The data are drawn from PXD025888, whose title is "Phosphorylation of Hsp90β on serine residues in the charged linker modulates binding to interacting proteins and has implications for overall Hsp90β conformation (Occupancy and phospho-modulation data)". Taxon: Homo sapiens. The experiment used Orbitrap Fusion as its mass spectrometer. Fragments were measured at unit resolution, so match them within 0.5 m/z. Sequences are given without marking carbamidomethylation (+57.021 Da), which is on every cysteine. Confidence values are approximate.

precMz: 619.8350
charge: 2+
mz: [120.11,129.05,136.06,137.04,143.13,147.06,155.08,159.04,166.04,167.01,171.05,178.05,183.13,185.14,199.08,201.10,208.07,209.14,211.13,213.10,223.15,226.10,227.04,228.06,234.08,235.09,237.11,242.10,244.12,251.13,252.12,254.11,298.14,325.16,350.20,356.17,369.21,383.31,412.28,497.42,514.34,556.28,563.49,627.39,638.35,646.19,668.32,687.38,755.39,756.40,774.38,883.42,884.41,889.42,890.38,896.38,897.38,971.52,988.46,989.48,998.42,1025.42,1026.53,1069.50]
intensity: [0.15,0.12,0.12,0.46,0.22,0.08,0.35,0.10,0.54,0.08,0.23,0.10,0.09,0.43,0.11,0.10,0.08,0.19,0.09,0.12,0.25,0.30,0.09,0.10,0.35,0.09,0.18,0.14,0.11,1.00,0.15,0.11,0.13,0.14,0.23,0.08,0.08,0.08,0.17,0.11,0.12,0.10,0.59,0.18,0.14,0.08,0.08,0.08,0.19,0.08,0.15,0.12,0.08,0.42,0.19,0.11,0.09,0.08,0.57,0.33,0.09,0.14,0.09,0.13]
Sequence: IHVDFSQSVAK(+8)
Certainty: 0.99
Not ruled out: -
Modifications: a heavy SILAC label on K11
Elemental formula: C49[13C]6H87N13[15N]2O17
Calculated mass: 1237.6546 Da
Explained intensity: 50%
Protein match: Peptidyl-prolyl cis-trans isomerase-like 4 (PPIL4, Q8WUA2)
Location: 311-321
Species: Homo sapiens
Neutral mass: 1237.655 Da
Residues whose order the peaks leave open: S6-Q7
Interpreted peaks:
251.13,b2
563.49,y10^2+
988.46,y9
137.04,y1-H2O
889.42,y8
155.08,y1
989.48,y9 iso1
226.10,y2
223.15,a2
350.20,b3
209.14,y2-NH3
890.38,y8 iso1
627.39,y6
412.28,y4
774.38,y7
120.11,imm(F)
325.16,y3
896.38,b8-H2O
208.07,y2-H2O
971.52,y9-NH3